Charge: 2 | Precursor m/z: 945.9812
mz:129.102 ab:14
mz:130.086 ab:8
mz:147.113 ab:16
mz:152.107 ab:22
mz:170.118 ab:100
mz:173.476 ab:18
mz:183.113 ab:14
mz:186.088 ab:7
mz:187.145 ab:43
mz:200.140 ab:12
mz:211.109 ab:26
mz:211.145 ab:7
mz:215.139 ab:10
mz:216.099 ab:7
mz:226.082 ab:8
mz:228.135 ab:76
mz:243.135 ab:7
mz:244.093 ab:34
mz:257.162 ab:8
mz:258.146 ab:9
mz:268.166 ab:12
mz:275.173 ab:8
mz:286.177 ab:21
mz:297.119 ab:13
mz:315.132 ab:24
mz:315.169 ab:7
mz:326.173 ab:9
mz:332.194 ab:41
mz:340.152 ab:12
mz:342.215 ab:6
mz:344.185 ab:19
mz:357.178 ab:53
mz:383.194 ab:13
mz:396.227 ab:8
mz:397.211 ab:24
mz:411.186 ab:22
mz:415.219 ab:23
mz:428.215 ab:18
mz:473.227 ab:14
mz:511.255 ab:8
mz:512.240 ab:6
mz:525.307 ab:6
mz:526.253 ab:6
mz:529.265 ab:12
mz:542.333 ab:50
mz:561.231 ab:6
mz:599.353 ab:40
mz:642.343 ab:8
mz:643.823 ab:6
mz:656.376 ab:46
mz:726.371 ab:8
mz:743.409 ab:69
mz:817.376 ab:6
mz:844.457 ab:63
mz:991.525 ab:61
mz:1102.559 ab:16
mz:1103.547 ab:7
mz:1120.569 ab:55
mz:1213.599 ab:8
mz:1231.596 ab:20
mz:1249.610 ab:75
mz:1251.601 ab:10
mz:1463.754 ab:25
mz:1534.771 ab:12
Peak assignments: [(129.102, "y1-H2O+"), (130.086, "y1-NH3+"), (147.113, "y1+"), (186.088, "internal GQ"), (200.140, "a2+"), (211.109, "b2-NH3+"), (211.145, "internal PL"), (216.099, "internal NE-CO"), (226.082, "internal NE-H2O"), (228.135, "b2+"), (244.093, "internal NE"), (257.162, "y2-H2O+"), (258.146, "y2-NH3+"), (268.166, "internal GPL"), (275.173, "y2+"), (286.177, "internal AK[+86.0368]"), (297.119, "internal NEA-H2O"), (315.132, "internal NEA"), (315.169, "y3-NH3+"), (326.173, "internal K[+86.0368]E-H2O"), (332.194, "y3+"), (340.152, "b3-NH3+"), (344.185, "internal K[+86.0368]E"), (357.178, "b3+"), (396.227, "internal PLGQ"), (397.211, "internal EAK[+86.0368]-H2O"), (411.186, "b4-NH3+"), (415.219, "internal EAK[+86.0368]"), (428.215, "b4+"), (473.227, "internal K[+86.0368]EE"), (525.307, "y5-NH3+"), (529.265, "internal NEAK[+86.0368]"), (542.333, "y5+"), (599.353, "y6+"), (642.343, "b5+"), (656.376, "y7+"), (743.409, "y8+"), (844.457, "y9+"), (991.525, "y10+"), (1102.559, "y11-H2O+"), (1103.547, "y11-NH3+"), (1120.569, "y11+"), (1231.596, "y12-H2O+"), (1249.610, "y12+"), (1463.754, "y13+"), (1534.771, "y14+")]
Ranked matches: {"LNEAK[+86.0368]EEFTSGGPLGQK": 0.90}
Monoisotopic mass: 1889.9371 Da
Precursor mass error: +5.7 ppm
Explained intensity: 79%
Cleavages seen: 14 of 16
Protein's organism: Mus musculus
Order taken from the database: L1-N2, P13-L14

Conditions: Organism: Mus musculus. Digestion protease: trypsin. Spectra were recorded on Q Exactive Plus using HCD fragmentation.